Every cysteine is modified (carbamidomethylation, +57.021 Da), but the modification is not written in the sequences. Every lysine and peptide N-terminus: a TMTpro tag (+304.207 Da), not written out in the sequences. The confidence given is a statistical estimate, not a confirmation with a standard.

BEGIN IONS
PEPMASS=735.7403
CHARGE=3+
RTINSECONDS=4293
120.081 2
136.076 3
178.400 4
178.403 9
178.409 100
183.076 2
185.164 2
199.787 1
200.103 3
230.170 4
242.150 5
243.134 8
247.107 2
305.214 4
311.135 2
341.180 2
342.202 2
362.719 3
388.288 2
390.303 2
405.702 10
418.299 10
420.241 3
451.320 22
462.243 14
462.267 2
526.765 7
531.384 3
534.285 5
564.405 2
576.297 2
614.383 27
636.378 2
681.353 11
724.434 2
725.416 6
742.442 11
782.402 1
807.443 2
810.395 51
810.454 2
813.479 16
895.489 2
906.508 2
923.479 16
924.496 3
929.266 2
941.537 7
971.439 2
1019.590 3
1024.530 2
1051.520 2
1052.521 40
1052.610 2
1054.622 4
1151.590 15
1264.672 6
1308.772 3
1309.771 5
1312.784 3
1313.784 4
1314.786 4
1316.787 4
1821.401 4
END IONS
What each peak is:
* 451.320 = y1 +K
* 614.383 = y2 +Y
* 742.442 = y3 +Q
* 813.479 = y4 +A
* 941.537 = y5 +Q
* 1054.622 = y6 +L
* 420.241 = b1 +D
* 534.285 = b2 +N
* 681.353 = b3 +F
* 810.395 = b4 +E
* 923.479 = b5 +L
* 1052.521 = b6 +E
* 1151.590 = b7 +V
* 1264.672 = b8 +L
* 724.434 = y3-H2O
* 725.416 = y3-NH3
* 782.402 = a4
* 895.489 = a5
* 1024.530 = a6
* 200.103 = internal QA
* 242.150 = internal LQ
* 243.134 = internal EL
* 342.202 = internal LEV
* 120.081 = Imm-F
* 136.076 = Imm-Y
* 305.214 = tag ion
What it could be:
1. DNFELEVLQAQYK - near certain, 99%
Modified residues: only the fixed ones
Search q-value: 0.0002
Protein match: ATR-interacting protein (ATRIP, Q8WXE1)
Protein's organism: Homo sapiens
Observed mass: 2204.199 Da
Order not shown by the fragments: none

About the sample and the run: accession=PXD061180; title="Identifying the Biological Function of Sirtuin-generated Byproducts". The sample is from Homo sapiens. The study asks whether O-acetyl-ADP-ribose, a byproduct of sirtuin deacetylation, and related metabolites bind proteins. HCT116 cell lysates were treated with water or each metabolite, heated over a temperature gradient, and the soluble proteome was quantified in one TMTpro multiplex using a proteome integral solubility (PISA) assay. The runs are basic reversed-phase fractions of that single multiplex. Proteins were digested with trypsin. Fragment spectra were generated by HCD and measured on Orbitrap Fusion Lumos.